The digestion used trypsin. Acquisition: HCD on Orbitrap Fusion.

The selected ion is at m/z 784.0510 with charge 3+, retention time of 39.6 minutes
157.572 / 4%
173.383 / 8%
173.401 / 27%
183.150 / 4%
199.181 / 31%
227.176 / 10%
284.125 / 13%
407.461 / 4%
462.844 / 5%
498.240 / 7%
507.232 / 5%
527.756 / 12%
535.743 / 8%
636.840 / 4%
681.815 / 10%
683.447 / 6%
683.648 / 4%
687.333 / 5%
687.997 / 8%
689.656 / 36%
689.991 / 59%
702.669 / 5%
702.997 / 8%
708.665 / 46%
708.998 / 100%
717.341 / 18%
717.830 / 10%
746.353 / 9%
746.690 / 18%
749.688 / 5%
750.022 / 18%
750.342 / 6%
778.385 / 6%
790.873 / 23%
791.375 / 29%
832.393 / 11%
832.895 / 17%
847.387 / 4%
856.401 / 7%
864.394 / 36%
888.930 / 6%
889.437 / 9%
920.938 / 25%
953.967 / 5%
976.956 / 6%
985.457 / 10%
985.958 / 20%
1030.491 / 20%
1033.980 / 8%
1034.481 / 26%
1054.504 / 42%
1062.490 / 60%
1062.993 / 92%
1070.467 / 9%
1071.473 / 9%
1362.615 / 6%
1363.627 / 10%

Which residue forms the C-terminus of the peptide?
K, that is, lysine.

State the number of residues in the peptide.
It contains 22 residues.

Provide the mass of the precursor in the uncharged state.
2349.131 Da; that is (m/z − 1.00728) times 3.

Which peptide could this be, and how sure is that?
1. LLGPQ[+0.9840]LM[+15.9949]FAGGGHPTTAWYGMK (confidence 0.98)

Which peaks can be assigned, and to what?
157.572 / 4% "unknown"
173.383 / 8% "unknown"
173.401 / 27% "unknown"
183.150 / 4% "unknown"
199.181 / 31% "a2"
227.176 / 10% "b2"
284.125 / 13% "internal-GPQ[+0.9840]"
407.461 / 4% "unknown"
462.844 / 5% "unknown"
498.240 / 7% "y4"
507.232 / 5% "unknown"
527.756 / 12% "y9++"
535.743 / 8% "unknown"
636.840 / 4% "unknown"
681.815 / 10% "y13++"
683.447 / 6% "unknown"
683.648 / 4% "unknown"
687.333 / 5% "unknown"
687.997 / 8% "unknown"
689.656 / 36% "y19+++"
689.991 / 59% "y19+++ isotope"
702.669 / 5% "unknown"
702.997 / 8% "unknown"
708.665 / 46% "y20+++"
708.998 / 100% "y20+++ isotope"
717.341 / 18% "y14++"
717.830 / 10% "unknown"
746.353 / 9% "y21+++"
746.690 / 18% "y21+++ isotope"
749.688 / 5% "unknown"
750.022 / 18% "unknown"
750.342 / 6% "unknown"
778.385 / 6% "precursor-NH3+++"
790.873 / 23% "y15++"
791.375 / 29% "y15++ isotope"
832.393 / 11% "y16-CH4SO++"
832.895 / 17% "y16-CH4SO++ isotope"
847.387 / 4% "unknown"
856.401 / 7% "y7"
864.394 / 36% "y16++"
888.930 / 6% "y17-CH4SO++"
889.437 / 9% "y17-CH4SO++ isotope"
920.938 / 25% "y17++"
953.967 / 5% "unknown"
976.956 / 6% "y18-NH3++"
985.457 / 10% "y18++"
985.958 / 20% "y18++ isotope"
1030.491 / 20% "y20-CH4SO++"
1033.980 / 8% "y19++"
1034.481 / 26% "unknown"
1054.504 / 42% "y9"
1062.490 / 60% "y20++"
1062.993 / 92% "y20++ isotope"
1070.467 / 9% "unknown"
1071.473 / 9% "unknown"
1362.615 / 6% "y13"
1363.627 / 10% "unknown"